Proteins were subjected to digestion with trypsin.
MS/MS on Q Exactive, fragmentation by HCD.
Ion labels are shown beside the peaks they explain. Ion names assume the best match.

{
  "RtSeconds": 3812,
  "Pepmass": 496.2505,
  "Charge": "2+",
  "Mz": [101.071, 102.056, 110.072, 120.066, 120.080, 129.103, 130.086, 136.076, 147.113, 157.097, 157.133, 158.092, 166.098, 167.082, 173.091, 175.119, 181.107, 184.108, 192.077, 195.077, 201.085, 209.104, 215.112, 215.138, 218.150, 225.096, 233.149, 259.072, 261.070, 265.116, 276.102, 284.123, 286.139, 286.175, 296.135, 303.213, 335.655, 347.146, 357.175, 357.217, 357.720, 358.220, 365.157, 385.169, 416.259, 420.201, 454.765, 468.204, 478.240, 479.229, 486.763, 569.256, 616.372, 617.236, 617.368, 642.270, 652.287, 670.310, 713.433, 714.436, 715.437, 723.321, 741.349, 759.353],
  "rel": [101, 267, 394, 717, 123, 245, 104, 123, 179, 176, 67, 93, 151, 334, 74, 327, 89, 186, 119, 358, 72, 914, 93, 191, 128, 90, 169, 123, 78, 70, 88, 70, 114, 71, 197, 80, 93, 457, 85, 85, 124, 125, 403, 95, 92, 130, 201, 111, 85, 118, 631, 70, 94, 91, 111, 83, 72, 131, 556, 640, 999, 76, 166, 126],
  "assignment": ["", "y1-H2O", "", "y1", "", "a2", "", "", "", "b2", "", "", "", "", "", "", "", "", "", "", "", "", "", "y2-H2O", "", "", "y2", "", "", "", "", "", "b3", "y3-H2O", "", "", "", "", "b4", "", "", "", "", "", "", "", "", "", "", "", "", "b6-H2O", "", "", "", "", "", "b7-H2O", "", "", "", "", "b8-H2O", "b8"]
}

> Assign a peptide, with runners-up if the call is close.
VGEATETALT
Assignment confidence: near certain, 99%

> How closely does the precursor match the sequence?
Using the theoretical m/z of 496.2508, one obtains an error of -0.5 ppm.

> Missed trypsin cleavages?
There are none.

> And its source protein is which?
Sarcoplasmic/endoplasmic reticulum calcium ATPase 1 (ATP2A1, P13585, Gallus gallus), residues 437 to 446 (shared; other genes: 34).